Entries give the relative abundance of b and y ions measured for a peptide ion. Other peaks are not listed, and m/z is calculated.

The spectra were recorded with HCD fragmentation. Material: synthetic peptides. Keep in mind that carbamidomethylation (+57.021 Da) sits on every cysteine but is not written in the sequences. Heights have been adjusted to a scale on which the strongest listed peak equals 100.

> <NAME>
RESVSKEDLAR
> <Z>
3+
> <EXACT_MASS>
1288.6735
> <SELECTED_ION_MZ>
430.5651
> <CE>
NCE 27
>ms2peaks
175.119[18] = y1+
180.124[1] = y3++
236.629[1] = b4++
237.637[1] = y4++
246.156[20] = y2+
280.145[3] = b5++
286.151[4] = b2+
302.158[2] = y5++
344.193[3] = b6++
359.240[43] = y3+
366.206[20] = y6++
373.183[20] = b3+
408.714[42] = b7++
409.722[20] = y7++
459.256[1] = y8++
466.228[26] = b8++
472.251[57] = b4+
474.267[82] = y4+
502.772[3] = y9++
522.770[3] = b9++
558.288[5] = b10++
559.283[71] = b5+
567.293[4] = y10++
603.310[100] = y5+
687.378[17] = b6+
731.405[10] = y6+
816.421[1] = b7+
818.437[7] = y7+
931.448[1] = b8+
1004.537[1] = y9+
END

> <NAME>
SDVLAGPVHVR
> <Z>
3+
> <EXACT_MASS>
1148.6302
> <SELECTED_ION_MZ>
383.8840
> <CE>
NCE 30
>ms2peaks
175.119[23] = y1+
203.066[40] = b2+
206.127[10] = y3++
255.661[3] = y4++
274.187[15] = y2+
302.135[20] = b3+
304.187[73] = y5++
332.698[100] = y6++
368.217[49] = y7++
411.246[66] = y3+
424.759[11] = y8++
510.315[33] = y4+
607.367[36] = y5+
664.389[85] = y6+
735.426[81] = y7+
848.510[10] = y8+
END

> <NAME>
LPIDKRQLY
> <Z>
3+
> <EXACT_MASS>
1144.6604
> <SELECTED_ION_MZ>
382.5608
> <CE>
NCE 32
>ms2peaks
182.081[20] = y1+
211.144[16] = b2+
295.165[3] = y2+
354.214[14] = y5++
362.229[1] = b6++
411.727[13] = y6++
426.259[23] = b7++
439.255[1] = b4+
468.269[31] = y7++
516.795[66] = y8++
579.325[13] = y4+
707.420[61] = y5+
822.447[100] = y6+
851.510[3] = b7+
935.531[33] = y7+
END

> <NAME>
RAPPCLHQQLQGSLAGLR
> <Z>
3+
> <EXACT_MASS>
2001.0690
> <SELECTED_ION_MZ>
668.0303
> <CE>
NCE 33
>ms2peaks
175.119[35] = y1+
228.146[20] = b2+
291.644[5] = b5++
325.198[5] = b3+
345.224[11] = y3+
416.262[15] = y4+
416.716[55] = b7++
422.251[3] = b4+
480.745[97] = b8++
529.346[8] = y5+
544.775[100] = b9++
582.282[42] = b5+
601.317[27] = b10++
616.378[15] = y6+
654.363[18] = y12++
665.346[15] = b11++
673.399[74] = y7+
693.857[8] = b12++
695.366[88] = b6+
737.373[6] = b13++
793.915[7] = b14++
801.458[87] = y8+
832.425[57] = b7+
839.446[5] = y15++
857.944[4] = b16++
887.973[20] = y16++
914.542[67] = y9+
923.491[6] = y17++
960.483[12] = b8+
1042.600[61] = y10+
1170.659[41] = y11+
1307.718[8] = y12+
END